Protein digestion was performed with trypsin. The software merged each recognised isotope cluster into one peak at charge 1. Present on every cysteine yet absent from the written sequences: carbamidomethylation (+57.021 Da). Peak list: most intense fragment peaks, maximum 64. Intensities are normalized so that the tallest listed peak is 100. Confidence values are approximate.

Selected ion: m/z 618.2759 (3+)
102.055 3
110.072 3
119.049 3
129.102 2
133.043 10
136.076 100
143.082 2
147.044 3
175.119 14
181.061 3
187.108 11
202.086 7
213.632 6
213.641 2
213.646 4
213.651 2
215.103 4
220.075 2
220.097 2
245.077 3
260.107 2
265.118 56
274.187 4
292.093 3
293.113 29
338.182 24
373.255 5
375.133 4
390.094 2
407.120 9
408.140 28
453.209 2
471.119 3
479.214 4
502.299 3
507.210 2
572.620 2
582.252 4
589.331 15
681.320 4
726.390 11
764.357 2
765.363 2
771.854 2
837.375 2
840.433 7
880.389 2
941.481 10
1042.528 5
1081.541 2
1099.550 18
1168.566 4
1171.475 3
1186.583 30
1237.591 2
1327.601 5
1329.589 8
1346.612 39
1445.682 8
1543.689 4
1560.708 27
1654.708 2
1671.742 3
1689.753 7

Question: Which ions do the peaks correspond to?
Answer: 175.119: y1 +R | 274.187: y2 +V | 373.255: y3 +V | 502.299: y4 +E | 589.331: y5 +S | 726.390: y6 +H | 840.433: y7 +N | 941.481: y8 +T | 1042.528: y9 +T | 1099.550: y10 +G | 1186.583: y11 +S | 1346.612: y12 +C | 1445.682: y13 +V | 1560.708: y14 +D | 1689.753: y15 +E | 293.113: b2 +YE | 408.140: b3 +D | 507.210: b4 +V | 1081.541: y10-H2O | 1168.566: y11-H2O | 1329.589: y12-NH3 | 1543.689: y14-NH3 | 771.854: y14-H2O++ | 1671.742: y15-H2O | 265.118: a2 | 479.214: a4 | 187.108: internal DV-CO | 215.103: internal DV | 245.077: internal ED | 260.107: internal VC | 375.133: internal DVC | 453.209: internal HSEV | 102.055: Imm-E | 110.072: Imm-H | 133.043: Imm-C(cam) | 136.076: Imm-Y

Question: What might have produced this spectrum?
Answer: YEDVCSGTTNHSEVVR (prob. 99%)

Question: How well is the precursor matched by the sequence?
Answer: The theoretical m/z is 618.2759, which gives an error of +0.1 ppm.

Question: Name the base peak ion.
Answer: The peak at m/z 136.076 is assigned to Imm-Y, which represents the immonium ion of tyrosine.

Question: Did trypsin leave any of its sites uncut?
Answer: Zero missed sites.

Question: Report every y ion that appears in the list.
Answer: y1, y2, y3, y4, y5, y6, y7, y8, y9, y10, y11, y12, y13, y14 and y15.